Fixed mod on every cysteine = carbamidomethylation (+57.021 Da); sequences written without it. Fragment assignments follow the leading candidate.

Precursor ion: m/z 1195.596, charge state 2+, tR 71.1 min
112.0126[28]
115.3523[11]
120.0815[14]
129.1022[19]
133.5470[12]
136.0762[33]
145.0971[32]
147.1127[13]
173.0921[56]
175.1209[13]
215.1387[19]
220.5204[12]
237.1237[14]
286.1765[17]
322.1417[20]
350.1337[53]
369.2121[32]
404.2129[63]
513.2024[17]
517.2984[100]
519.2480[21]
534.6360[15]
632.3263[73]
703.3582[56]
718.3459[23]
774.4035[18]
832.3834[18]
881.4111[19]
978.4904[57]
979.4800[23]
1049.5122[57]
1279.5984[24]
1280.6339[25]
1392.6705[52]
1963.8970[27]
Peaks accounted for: y1 +K (147.1127), y4 +GAE (404.2129), y5 +L (517.2984), y6 +D (632.3263), y7 +A (703.3582), y8 +A (774.4035), y10 +GF (978.4904), y11 +A (1049.5122), b2 +TA (173.0921), b3 +L (286.1765), y1-H2O (129.1022), b4-H2O (369.2121), b7-H2O (718.3459), b8-H2O (881.4111), a2 (145.0971), int LT (215.1387), int TYG (322.1417), int YGE (350.1337), F immonium (120.0815), Y immonium (136.0762)
Best candidate: TALTYGEYVITEAGFAADLGAEK, probability 99%
Mods: none
Bonds covered: 10 of 22
Protein match: Formate--tetrahydrofolate ligase (fhs, S6A2T9)
Neutral mass: 2389.177 Da

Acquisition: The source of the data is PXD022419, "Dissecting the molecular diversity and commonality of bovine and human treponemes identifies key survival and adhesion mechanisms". Sample conditions: organism: Treponema pedis; material: cell pellet. Cleaved with trypsin. Measured on Q Exactive.